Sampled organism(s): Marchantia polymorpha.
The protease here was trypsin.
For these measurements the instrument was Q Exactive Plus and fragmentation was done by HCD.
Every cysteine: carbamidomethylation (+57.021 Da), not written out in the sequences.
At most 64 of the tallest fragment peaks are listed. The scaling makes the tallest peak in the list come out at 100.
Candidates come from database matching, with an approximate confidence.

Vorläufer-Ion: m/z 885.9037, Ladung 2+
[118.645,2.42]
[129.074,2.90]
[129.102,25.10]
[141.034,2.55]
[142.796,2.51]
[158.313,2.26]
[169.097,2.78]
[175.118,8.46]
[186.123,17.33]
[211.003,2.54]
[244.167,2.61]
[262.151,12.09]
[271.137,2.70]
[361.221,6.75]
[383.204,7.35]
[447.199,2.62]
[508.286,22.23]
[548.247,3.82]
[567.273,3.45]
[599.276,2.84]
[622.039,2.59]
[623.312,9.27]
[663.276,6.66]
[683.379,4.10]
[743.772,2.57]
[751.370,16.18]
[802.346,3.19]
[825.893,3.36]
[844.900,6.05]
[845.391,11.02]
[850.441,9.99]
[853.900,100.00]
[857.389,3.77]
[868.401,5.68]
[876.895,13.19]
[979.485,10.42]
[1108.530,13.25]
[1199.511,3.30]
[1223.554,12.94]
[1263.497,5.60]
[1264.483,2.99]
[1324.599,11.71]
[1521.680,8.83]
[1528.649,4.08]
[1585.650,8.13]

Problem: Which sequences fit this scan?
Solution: GKGGM[+15.9949]TDEEVQDFVSR
Certainty: 99%

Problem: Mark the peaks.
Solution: precursor-CH4SO²⁺ = 853.900; y_4 = 508.286; b_2 = 186.123; y_6 = 751.370; y_9 = 1108.530; precursor-H2O²⁺ = 876.895; y_10 = 1223.554; y_2 = 262.151; y_11 = 1324.599; y_8 = 979.485; y_7 = 850.441; y_5 = 623.312; y_14-CH4SO = 1521.680; y_1 = 175.118; b_5-CH4SO = 383.204; y_3 = 361.221; b_7 = 663.276; b_12 = 1263.497; y_13 = 1528.649; b_6 = 548.247; y_15²⁺ = 857.389; b_12-CH4SO = 1199.511; b_7-CH4SO = 599.276; b_2-NH3 = 169.097; b_5 = 447.199

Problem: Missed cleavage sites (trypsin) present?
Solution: Missed after K2; count 1.

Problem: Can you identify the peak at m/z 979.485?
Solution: m/z 979.485 is labelled y_8, which refers to the last 8 residues (EVQDFVSR), charge 1+.

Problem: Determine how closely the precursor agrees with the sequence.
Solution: The calculated value is m/z 885.9018, and the resulting error is +2.2 ppm.

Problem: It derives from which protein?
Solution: Phosphoribulokinase/uridine kinase domain-containing protein (Mp_5g22480, A0AAF6BL48), residues 365 to 380 (shared; other genes: 1).